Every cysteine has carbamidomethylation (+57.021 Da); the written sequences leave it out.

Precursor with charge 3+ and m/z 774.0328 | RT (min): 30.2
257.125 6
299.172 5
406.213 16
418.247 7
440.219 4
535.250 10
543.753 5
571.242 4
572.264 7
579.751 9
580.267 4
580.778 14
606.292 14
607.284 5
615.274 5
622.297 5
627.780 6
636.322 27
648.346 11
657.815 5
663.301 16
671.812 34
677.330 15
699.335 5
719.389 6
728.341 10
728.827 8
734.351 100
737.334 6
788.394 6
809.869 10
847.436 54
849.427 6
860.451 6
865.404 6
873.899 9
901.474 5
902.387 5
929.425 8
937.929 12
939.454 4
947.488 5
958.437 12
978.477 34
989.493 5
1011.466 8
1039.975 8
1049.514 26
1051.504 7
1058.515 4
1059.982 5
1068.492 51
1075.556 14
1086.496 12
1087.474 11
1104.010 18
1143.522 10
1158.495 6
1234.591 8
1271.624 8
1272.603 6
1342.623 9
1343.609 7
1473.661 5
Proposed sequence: not identified
Observed mass: 2319.077 Da

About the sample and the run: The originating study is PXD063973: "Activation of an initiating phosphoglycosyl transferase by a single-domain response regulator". The sample is from Myxococcus xanthus DK 1622. The peptides result from digestion with trypsin. Acquired on Orbitrap Exploris 480 with HCD.